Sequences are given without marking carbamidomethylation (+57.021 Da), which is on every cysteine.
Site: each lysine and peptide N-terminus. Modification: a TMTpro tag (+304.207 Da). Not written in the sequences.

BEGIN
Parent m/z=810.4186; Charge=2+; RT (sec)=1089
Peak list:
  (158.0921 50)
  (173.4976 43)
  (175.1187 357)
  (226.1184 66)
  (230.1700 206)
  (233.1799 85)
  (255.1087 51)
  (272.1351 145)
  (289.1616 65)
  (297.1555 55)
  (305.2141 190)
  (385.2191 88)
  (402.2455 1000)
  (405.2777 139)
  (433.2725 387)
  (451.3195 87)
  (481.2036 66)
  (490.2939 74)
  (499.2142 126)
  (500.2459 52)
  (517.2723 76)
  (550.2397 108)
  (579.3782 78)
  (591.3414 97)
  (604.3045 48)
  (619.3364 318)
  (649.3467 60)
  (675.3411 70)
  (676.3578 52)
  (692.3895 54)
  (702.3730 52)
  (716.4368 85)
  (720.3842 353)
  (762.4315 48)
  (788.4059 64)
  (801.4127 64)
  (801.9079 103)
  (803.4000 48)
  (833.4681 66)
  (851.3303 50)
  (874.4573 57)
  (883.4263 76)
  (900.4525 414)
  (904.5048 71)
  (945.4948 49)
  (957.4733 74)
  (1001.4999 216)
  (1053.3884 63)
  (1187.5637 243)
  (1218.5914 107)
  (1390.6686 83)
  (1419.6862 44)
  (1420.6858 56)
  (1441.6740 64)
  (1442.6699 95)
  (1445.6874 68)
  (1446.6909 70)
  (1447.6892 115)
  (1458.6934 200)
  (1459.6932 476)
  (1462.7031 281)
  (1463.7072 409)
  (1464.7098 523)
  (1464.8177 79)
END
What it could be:
1) QGETPGAASDLNR, 99%
Modified residues: only the fixed ones
Chemical formula: C60[13C]7H111N19[15N]2O25
Monoisotopic mass: 1618.8236 Da
Precursor mass error: -0.6 ppm
Backbone bonds with an ion: 12 of 12
Residues whose order the peaks leave open: none
Fragment assignments: 175.1187 y1, 289.1616 y2, 402.2455 y3, 517.2723 y4, 604.3045 y5, 675.3411 y6, 803.4000 y8, 900.4525 y9, 1001.4999 y10, 1187.5637 y12, 433.2725 b1, 490.2939 b2, 619.3364 b3, 720.3842 b4, 874.4573 b6, 945.4948 b7, 1218.5914 b10, 158.0921 y1-NH3, 272.1351 y2-NH3, 385.2191 y3-NH3, 500.2459 y4-NH3, 883.4263 y9-NH3, 702.3730 b4-H2O, 405.2777 a1, 591.3414 a3, 692.3895 a4, 801.4127 precursor-H2O 2+, 801.9079 precursor-NH3 2+, 226.1184 int(PGA), 297.1555 int(PGAA), 499.2142 int(PGAASD), 305.2141 intact tag

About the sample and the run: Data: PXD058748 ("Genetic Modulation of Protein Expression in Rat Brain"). The sample comes from Rattus norvegicus. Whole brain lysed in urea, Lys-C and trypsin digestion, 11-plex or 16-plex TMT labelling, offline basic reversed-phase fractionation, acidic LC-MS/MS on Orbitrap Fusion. Sample details: material: whole brain. Proteins were digested with trypsin. Mass spectrometer: Orbitrap Fusion. Fragmentation method: HCD.